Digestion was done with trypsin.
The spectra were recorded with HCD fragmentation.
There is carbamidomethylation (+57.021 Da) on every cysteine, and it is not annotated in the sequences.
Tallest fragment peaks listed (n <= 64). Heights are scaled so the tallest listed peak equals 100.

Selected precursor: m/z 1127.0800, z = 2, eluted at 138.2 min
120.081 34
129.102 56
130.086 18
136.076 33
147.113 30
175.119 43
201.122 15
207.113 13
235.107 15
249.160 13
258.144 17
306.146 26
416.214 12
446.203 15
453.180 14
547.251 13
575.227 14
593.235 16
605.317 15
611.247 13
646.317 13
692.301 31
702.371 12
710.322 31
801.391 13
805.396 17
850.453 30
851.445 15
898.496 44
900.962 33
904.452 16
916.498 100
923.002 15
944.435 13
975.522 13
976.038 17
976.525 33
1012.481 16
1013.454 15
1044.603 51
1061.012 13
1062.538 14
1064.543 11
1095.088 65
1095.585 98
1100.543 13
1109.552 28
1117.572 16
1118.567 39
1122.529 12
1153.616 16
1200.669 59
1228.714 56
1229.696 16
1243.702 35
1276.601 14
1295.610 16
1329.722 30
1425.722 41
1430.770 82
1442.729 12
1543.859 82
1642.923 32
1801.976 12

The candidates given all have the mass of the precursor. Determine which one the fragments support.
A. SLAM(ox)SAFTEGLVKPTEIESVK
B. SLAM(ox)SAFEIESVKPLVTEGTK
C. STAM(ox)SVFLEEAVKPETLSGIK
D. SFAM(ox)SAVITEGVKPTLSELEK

The peptide is SFAM(ox)SAVITEGVKPTLSELEK (D). The b and y ion matches total 2 for A, 2 for B, 1 for C and 14 for D.

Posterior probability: 99%
Assignments:
m/z 147.113: y1
m/z 605.317: y5
m/z 916.498: y8
m/z 1044.603: y9
m/z 1200.669: y11
m/z 1329.722: y12
m/z 1430.770: y13
m/z 1543.859: y14
m/z 1642.923: y15
m/z 235.107: b2
m/z 306.146: b3
m/z 453.180: b4
m/z 611.247: b6
m/z 710.322: b7
m/z 129.102: y1-H2O
m/z 130.086: y1-NH3
m/z 258.144: y2-H2O
m/z 898.496: y8-H2O
m/z 547.251: b6-CH4SO
m/z 593.235: b6-H2O
m/z 646.317: b7-CH4SO
m/z 692.301: b7-H2O
m/z 805.396: b8-H2O
m/z 207.113: a2
m/z 1095.088: parent-CH4SO 2+
m/z 1118.567: parent-NH3 2+
m/z 201.122: internal LS
m/z 120.081: F immonium
m/z 1095.585: parent-CH4SO 2+ isotope